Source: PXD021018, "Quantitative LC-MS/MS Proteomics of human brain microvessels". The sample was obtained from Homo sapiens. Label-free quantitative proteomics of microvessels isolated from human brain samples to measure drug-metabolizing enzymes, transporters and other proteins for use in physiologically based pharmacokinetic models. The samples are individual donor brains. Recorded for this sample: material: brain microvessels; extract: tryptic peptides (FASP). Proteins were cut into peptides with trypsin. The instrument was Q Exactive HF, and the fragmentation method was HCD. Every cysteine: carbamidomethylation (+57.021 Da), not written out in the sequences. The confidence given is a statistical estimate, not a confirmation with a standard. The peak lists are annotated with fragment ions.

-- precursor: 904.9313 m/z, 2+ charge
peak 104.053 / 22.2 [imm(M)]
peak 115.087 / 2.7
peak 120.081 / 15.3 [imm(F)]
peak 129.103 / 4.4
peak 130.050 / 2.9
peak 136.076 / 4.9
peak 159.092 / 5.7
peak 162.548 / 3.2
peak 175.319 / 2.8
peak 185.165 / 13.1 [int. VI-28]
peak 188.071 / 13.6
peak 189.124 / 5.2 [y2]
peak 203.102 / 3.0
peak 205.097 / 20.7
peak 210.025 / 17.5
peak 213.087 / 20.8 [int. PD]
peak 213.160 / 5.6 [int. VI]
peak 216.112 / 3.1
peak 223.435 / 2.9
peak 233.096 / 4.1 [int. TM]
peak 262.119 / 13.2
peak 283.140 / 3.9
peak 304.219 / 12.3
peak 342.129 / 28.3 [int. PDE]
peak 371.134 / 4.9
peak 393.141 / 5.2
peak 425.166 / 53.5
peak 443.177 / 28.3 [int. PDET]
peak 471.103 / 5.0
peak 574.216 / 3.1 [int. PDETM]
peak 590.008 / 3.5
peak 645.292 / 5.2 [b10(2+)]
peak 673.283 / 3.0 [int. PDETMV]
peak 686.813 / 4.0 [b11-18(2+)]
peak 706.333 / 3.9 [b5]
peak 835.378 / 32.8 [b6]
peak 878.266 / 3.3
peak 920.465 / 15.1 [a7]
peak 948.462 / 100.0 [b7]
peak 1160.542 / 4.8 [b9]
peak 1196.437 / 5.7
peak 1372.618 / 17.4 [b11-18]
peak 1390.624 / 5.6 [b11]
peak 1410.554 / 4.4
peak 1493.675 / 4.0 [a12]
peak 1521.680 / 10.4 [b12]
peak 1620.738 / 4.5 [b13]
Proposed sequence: RCFIEEIPDETMVIG
Estimated confidence: 0.99
PTMs: only the fixed ones | Theoretical neutral mass: 1807.8485 Da | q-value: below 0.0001 | Source protein: Transmembrane emp24 domain-containing protein 4 (TMED4, Q7Z7H5) | Position in protein: 40-54 | Organism: Homo sapiens | Precursor neutral mass: 1807.848 Da | Termini: one end was not made by the enzyme